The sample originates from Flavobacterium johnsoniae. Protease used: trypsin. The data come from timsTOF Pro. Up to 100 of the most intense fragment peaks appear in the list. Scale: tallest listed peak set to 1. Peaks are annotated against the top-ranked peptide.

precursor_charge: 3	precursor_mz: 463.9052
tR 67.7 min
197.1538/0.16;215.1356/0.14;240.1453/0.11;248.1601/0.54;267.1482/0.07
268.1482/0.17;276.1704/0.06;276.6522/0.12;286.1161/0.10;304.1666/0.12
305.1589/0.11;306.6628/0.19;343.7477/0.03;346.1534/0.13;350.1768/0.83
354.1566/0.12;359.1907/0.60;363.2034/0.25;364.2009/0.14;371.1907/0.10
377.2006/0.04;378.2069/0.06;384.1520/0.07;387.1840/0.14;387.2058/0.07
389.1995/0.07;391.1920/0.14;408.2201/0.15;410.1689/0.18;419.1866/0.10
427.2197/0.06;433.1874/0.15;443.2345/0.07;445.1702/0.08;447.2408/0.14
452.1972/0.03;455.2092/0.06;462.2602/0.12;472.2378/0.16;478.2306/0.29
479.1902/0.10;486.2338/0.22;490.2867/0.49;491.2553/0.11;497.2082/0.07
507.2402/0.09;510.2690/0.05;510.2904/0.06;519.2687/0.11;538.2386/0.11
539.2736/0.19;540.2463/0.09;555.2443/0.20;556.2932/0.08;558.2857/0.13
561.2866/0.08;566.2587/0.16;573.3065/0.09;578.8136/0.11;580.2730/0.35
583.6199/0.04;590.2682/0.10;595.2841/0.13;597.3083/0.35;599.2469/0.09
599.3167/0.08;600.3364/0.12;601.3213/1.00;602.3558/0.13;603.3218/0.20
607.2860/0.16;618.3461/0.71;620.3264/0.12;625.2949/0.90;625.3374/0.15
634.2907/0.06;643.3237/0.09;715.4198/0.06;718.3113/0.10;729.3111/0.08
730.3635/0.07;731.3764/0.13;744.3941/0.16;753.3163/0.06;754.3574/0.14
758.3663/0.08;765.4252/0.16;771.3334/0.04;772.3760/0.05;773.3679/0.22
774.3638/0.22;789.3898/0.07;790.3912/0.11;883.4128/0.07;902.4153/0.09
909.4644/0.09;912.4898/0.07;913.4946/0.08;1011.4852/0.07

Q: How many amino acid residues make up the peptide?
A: The peptide is 11 residues long.

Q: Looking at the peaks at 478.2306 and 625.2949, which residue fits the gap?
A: Difference 147.0643, in line with phenylalanine (F) (residue mass 147.0684).

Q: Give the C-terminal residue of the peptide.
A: It is lysine (K).

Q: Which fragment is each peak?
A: 248.16 y2, 377.20 y3, 490.29 y4, 618.35 y5, 765.43 y6, 912.49 y7, 363.20 b3, 478.23 b4, 625.29 b5, 772.38 b6, 359.19 y3-18, 600.34 y5-18, 601.32 y5-17, 643.32 y10-17(2+), 607.29 b5-18, 754.36 b6-18, 883.41 b7-17, 597.31 a5, 371.19 int. QLE, 410.17 int. DFF, 472.24 int. QLET

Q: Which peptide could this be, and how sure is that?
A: SFKDFFQLETK (confident, 99%)

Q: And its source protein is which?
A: DNA-directed RNA polymerase subunit beta (rpoB, A5FIJ3), residues 30 to 40.

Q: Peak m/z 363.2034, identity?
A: mz=363.2034; ion=b3; description=the first 3 residues (SFK), charge 1+